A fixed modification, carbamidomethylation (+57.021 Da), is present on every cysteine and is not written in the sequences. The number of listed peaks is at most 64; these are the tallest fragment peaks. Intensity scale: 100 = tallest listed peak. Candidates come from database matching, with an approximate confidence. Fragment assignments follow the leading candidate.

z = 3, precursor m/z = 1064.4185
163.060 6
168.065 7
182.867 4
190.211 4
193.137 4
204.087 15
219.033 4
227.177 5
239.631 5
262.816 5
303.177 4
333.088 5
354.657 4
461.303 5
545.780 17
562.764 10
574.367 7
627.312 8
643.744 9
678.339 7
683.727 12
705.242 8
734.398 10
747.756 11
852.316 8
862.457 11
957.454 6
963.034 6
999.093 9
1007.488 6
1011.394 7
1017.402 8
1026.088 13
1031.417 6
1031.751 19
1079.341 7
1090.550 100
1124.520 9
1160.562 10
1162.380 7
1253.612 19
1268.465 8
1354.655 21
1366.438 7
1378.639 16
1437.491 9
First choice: unidentified
Measured neutral mass: 3190.234 Da

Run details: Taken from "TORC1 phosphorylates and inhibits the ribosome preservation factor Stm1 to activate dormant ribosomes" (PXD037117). Organisms in this study: Saccharomyces cerevisiae and Homo sapiens. Sample details: extract: phosphopeptides (Fe(III)-IMAC enrichment). MS used: Orbitrap Fusion Lumos.